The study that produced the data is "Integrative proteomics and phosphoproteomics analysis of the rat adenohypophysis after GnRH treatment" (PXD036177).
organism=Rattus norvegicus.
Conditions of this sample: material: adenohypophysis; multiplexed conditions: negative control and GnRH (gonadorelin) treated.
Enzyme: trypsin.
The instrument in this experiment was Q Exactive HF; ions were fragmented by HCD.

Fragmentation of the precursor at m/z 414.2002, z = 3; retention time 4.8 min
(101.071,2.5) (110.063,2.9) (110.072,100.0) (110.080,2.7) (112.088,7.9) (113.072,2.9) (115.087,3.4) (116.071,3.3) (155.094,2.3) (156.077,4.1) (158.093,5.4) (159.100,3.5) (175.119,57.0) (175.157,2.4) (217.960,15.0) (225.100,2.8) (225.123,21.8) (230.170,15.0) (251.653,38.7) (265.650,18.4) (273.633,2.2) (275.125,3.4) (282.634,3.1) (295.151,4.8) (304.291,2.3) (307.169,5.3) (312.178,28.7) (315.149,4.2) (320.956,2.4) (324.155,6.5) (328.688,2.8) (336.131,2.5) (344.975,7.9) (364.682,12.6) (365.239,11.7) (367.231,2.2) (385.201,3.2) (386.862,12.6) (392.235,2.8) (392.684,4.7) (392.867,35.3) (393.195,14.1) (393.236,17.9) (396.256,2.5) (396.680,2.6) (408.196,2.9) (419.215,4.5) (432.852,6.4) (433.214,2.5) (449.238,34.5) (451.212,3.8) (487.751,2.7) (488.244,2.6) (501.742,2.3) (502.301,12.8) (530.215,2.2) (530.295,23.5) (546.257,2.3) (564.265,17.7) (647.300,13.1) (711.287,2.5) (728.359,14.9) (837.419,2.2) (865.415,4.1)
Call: (+229.16)-YHM(+15.99)DHHR, 0.99
Formula: C50[13C]4H78N17[15N]O14S; Calculated monoisotopic mass: 1239.5770 Da; Share of listed intensity explained: 69%; Precursor neutral mass: 1239.579 Da; Residues the ladder does not order: none
Fragment ions: 110.072 [Imm-H], 112.088 [Imm-R-NH3], 158.093 [y1-NH3], 175.119 [y1], 225.123 [y3(2+)], 230.170 [intact tag], 265.650 [b2(2+)], 273.633 [y4-H2O(2+)], 275.125 [int HH], 282.634 [y4(2+)], 295.151 [y2-NH3], 312.178 [y2], 365.239 [a1], 392.867 [p-CH4SO(3+)], 393.236 [b1], 396.680 [b4(2+)], 408.196 [p-H2O(3+)], 449.238 [y3], 502.301 [a2], 530.295 [b2], 546.257 [y4-H2O], 564.265 [y4], 647.300 [y5-CH4SO], 728.359 [b4-CH4SO], 865.415 [b5-CH4SO]